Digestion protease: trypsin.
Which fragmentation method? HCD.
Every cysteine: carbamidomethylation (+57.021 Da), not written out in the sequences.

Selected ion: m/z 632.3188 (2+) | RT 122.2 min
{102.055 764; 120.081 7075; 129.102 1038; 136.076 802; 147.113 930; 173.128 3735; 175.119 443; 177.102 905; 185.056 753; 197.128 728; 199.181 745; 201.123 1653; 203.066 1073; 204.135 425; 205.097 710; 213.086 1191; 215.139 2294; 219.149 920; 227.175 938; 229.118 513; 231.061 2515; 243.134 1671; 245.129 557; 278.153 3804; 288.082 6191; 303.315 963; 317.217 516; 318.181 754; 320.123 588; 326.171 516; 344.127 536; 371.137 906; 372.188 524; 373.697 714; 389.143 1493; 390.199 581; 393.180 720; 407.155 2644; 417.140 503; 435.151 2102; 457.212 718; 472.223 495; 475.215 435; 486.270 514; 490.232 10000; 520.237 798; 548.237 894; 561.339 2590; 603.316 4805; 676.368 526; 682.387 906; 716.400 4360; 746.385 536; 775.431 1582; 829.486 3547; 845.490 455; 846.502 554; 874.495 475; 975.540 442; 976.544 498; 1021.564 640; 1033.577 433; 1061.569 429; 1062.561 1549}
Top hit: DDGFLILPDMK
Confidence in the match: high, 99%
Precursor mass error: +1.1 ppm
Bond coverage: 9 of 10
Measured neutral mass: 1262.623 Da
Stretches of unproven order: none
Explained peaks:
- y1, 147.113
- y2, 278.153
- y3, 393.180
- y4, 490.232
- y5, 603.316
- y6, 716.400
- y7, 829.486
- y8, 976.544
- y9, 1033.577
- b2, 231.061
- b3, 288.082
- b4, 435.151
- b5, 548.237
- y1-H2O, 129.102
- y4-H2O, 472.223
- b4-H2O, 417.140
- a2, 203.066
- a4, 407.155
- a5, 520.237
- int(GF-CO), 177.102
- int(LI-CO), 199.181
- int(GF), 205.097
- int(PD), 213.086
- int(LI), 227.175
- int(GFL), 318.181
- int(DGF), 320.123
- int(LPD), 326.171
- int(PDM), 344.127
- int(LPDM), 457.212
- immonium F, 120.081
Likely also present: ELFVVDPFIGK/2 at m/z 632.35, with y2 204.135, b2 243.134, y3 317.217, b3 390.199, y5 561.339, y6 676.368, y7 775.431, y9 1021.564